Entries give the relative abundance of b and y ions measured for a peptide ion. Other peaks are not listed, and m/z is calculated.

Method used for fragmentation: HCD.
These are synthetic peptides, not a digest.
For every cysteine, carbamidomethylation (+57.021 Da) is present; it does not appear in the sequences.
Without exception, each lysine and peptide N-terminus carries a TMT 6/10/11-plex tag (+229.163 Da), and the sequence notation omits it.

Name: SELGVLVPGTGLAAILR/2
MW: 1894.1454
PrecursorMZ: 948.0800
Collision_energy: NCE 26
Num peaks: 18
175.119 8 y(1)
317.202 5 b(1)
446.245 15 b(2)
472.324 2 y(4)
559.329 18 b(3)
616.350 11 b(4)
713.467 1 y(7)
715.419 30 b(5)
828.503 35 b(6)
927.571 100 b(7)
968.589 100 y(10)
1067.657 22 y(11)
1180.741 27 y(12)
1279.810 3 y(13)
1336.831 15 y(14)
1449.915 8 y(15)
1494.873 2 b(14)
1721.041 3 b(16)

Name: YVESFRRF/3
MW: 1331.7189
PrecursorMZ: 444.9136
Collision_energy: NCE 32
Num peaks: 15
166.086 14 y(1)
239.648 3 y(3)++
313.182 4 y(4)++
322.187 7 y(2)
356.698 79 y(5)++
393.234 87 b(1)
470.754 14 y(7)++
492.302 100 b(2)
506.277 13 b(6)++
621.345 84 b(3)
708.377 15 b(4)
712.389 4 y(5)
841.432 4 y(6)
855.445 3 b(5)
1011.546 3 b(6)

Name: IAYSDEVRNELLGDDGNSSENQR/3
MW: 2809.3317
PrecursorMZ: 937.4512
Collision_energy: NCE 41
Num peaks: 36
175.119 96 y(1)
303.178 25 y(2)
343.254 100 b(1)
414.291 78 b(2)
417.220 57 y(3)
546.263 9 y(4)
577.355 35 b(3)
582.317 10 b(8)++
633.295 15 y(5)
639.338 5 b(9)++
664.387 17 b(4)
703.859 28 b(10)++
720.327 13 y(6)
760.401 14 b(11)++
779.414 79 b(5)
816.943 8 b(12)++
834.370 5 y(7)
845.454 4 b(13)++
891.391 92 y(8)
902.414 2 y(16)++
902.968 12 b(14)++
908.456 55 b(6)
951.949 8 y(17)++
960.481 11 b(15)++
988.992 4 b(16)++
1006.418 34 y(9)
1016.470 6 y(18)++
1046.013 3 b(17)++
1121.445 5 y(10)
1178.467 21 y(11)
1197.567 1 b(20)++
1234.550 3 y(22)++
1291.551 12 y(12)
1318.617 2 b(22)++
1404.635 7 y(13)
1533.678 3 y(14)

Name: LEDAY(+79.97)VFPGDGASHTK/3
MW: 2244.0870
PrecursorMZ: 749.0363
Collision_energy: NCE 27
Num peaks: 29
307.695 13 y(3)++
343.254 3 b(1)
351.211 14 y(4)++
376.276 10 y(1)
386.729 3 y(5)++
415.240 47 y(6)++
472.297 5 b(2)
472.754 6 y(7)++
477.323 18 y(2)
501.264 2 y(8)++
549.791 100 y(9)++
587.324 11 b(3)
614.382 9 y(3)
623.325 13 y(10)++
658.361 4 b(4)
672.859 3 y(11)++
701.414 10 y(4)
772.451 2 y(5)
829.473 4 y(6)
829.893 10 y(13)++
884.893 6 b(14)++
887.406 3 y(14)++
901.391 10 b(5)
935.417 3 b(15)++
1000.459 21 b(6)
1098.574 16 y(9)
1147.527 32 b(7)
1416.629 9 b(10)
1544.687 2 b(12)

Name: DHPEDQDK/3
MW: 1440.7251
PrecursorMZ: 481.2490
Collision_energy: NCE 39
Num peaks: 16
241.632 8 b(2)++
246.155 1 y(2)++
290.158 1 b(3)++
345.197 84 b(1)
354.679 7 b(4)++
376.276 48 y(1)
412.193 8 b(5)++
480.745 7 y(6)++
482.256 100 b(2)
491.303 25 y(2)
619.361 17 y(3)
708.351 2 b(4)
734.388 24 y(4)
823.378 4 b(5)
863.431 12 y(5)
960.484 3 y(6)

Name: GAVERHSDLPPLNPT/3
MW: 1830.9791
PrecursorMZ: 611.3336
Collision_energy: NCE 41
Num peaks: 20
120.066 1 y(1)
217.118 74 y(2)
287.192 2 b(1)
331.161 2 y(3)
358.229 4 b(2)
371.724 4 b(5)++
440.254 2 b(6)++
457.297 3 b(3)
483.770 3 b(7)++
541.283 100 b(8)++
586.340 5 b(4)
597.825 35 b(9)++
638.351 3 y(6)
646.351 19 b(10)++
694.878 7 b(11)++
742.441 2 b(5)
751.435 3 y(7)
808.441 4 b(13)++
1081.559 9 b(8)
1194.643 2 b(9)

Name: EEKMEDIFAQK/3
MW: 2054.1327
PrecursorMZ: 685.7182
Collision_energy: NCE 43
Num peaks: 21
359.213 22 b(1)
376.276 45 y(1)
423.260 9 b(3)++
488.255 16 b(2)
488.781 6 b(4)++
504.334 21 y(2)
553.302 11 b(5)++
575.371 25 y(3)
610.815 100 b(6)++
667.357 9 b(7)++
722.440 16 y(4)
740.892 8 b(8)++
776.410 2 b(9)++
835.524 8 y(5)
840.439 1 b(10)++
845.513 2 b(3)
976.554 1 b(4)
1079.593 2 y(7)
1105.596 1 b(5)
1210.634 2 y(8)
1220.623 10 b(6)

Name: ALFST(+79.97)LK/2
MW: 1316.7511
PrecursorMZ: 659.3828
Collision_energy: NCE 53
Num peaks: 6
301.207 100 b(1)
376.276 25 y(1)
414.291 43 b(2)
489.360 9 y(2)
561.360 10 b(3)
648.392 4 b(4)

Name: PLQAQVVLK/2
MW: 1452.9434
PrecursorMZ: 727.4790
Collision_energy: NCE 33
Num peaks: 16
327.223 4 b(1)
376.276 100 y(1)
440.307 61 b(2)
489.360 70 y(2)
568.366 88 b(3)
588.428 63 y(3)
639.403 50 b(4)
687.497 43 y(4)
767.461 60 b(5)
815.555 45 y(5)
866.530 54 b(6)
886.592 56 y(6)
965.598 51 b(7)
1014.651 29 y(7)
1078.682 31 b(8)
1127.735 8 y(8)

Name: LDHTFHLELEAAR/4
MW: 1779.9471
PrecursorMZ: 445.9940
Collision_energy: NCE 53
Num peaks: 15
175.119 39 y(1)
246.156 8 y(2)
298.174 19 b(3)++
317.193 22 y(3)
343.254 17 b(1)
348.698 6 b(4)++
446.236 12 y(4)
458.281 100 b(2)
490.761 2 b(6)++
559.320 6 y(5)
595.340 21 b(3)
688.362 3 y(6)
696.388 9 b(4)
801.446 2 y(7)
843.456 2 b(5)

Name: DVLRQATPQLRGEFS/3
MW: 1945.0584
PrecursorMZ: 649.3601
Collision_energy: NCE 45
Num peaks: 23
106.050 9 y(1)
253.118 18 y(2)
298.145 8 y(5)++
345.197 84 b(1)
357.229 40 b(4)++
444.266 100 b(2)
456.777 12 b(6)++
467.243 4 y(8)++
507.301 42 b(7)++
555.827 3 b(8)++
557.350 55 b(3)
595.283 9 y(5)
619.856 56 b(9)++
676.398 14 b(10)++
708.367 13 y(6)
713.451 14 b(4)
801.442 13 y(14)++
836.426 12 y(7)
933.479 48 y(8)
1013.594 3 b(7)
1034.526 7 y(9)
1105.564 9 y(10)
1233.622 5 y(11)

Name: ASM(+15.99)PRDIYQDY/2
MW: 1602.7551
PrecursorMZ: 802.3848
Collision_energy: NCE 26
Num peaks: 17
182.081 3 y(1)
297.108 2 y(2)
301.207 7 b(1)
388.239 3 b(2)
425.167 3 y(3)
452.231 15 b(6)++
508.773 3 b(7)++
535.275 7 b(3)
588.230 3 y(4)
590.305 4 b(8)++
654.334 14 b(9)++
711.848 100 b(10)++
903.456 3 b(6)
1069.495 12 y(8)
1179.603 4 b(8)
1303.562 7 y(10)
1307.661 2 b(9)